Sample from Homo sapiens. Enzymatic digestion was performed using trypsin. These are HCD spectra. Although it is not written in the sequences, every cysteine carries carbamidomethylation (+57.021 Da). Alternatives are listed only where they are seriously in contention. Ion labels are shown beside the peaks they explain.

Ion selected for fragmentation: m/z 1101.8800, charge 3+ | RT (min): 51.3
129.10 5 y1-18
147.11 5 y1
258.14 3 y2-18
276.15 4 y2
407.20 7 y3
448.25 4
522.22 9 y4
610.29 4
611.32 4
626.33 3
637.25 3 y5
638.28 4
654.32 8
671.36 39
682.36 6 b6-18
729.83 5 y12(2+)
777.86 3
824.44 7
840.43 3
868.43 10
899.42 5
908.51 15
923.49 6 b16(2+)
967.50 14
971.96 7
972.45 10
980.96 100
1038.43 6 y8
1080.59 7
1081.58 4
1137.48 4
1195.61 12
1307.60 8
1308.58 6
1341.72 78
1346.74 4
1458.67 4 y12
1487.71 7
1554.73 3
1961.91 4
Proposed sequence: EAQSKRGILTLKYPMEHGIITNWDDMEK
Estimated confidence: 0.90
Modifications: none; Chemical formula: C145H231N39O45S2; Calculated mass: 3302.6428 Da; Error: -7.4 ppm; Matched intensity: 14%; Backbone bonds with an ion: 7 of 27; Residues whose order the peaks leave open: E1-E16, H17-I20, T21-W23